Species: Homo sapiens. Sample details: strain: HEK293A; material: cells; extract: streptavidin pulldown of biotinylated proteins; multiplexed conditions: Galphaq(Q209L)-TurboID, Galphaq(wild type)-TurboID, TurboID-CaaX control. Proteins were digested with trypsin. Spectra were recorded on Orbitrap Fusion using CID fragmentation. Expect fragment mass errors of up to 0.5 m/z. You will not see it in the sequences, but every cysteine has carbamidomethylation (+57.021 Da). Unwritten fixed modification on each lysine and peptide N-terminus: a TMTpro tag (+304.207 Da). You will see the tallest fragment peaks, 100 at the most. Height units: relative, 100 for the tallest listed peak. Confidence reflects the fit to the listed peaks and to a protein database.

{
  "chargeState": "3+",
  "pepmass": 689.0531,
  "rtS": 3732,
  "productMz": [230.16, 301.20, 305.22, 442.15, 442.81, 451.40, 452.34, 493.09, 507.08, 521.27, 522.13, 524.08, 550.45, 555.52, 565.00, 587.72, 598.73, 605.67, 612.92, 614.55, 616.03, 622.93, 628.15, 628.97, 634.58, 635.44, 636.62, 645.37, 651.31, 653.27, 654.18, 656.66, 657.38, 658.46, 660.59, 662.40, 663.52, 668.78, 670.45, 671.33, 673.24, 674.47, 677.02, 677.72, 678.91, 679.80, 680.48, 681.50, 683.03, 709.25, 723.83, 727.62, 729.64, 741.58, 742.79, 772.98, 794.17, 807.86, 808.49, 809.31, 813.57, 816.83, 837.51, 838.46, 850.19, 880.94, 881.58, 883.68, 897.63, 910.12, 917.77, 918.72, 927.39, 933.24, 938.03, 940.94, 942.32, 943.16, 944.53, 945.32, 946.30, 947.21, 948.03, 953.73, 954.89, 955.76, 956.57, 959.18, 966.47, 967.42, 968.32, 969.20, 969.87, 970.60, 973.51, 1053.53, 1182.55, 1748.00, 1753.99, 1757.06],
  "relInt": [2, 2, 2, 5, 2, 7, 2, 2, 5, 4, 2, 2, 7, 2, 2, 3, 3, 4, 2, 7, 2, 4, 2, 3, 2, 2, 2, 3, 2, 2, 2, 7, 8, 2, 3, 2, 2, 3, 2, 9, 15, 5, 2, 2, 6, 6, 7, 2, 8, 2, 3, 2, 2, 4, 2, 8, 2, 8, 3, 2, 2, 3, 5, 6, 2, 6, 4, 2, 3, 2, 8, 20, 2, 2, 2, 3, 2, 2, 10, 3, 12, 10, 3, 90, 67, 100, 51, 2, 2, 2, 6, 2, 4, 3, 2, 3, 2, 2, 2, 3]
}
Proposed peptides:
#1 SESTEQSEKK - fairly confident
Modifications: only the fixed ones
Theoretical neutral mass: 2064.1520 Da
Precursor error: -7.1 ppm
Matched intensity: 12%
Protein: Atlastin-1 (ATL1, Q8WXF7)
Peaks accounted for:
| m/z | ion |
|---|---|
| 807.86 | b9++ |
| 772.98 | y8++ |
| 614.55 | y5++ |
| 451.40 | y1+ |
| 550.45 | y4++ |
| 678.91 | y6++ |
| 838.46 | b5+ |
| 507.08 | y3++ |
| 837.51 | y9++ |
| 521.27 | b2+ |
| 1053.53 | b7+ |
| 729.64 | y7++ |
| 966.47 | b6+ |
| 709.25 | b4+ |
| 1182.55 | b8+ |
| 967.42 | b6+ M+1 |
| 522.13 | b2+ M+1 |
| 452.34 | y1+ M+1 |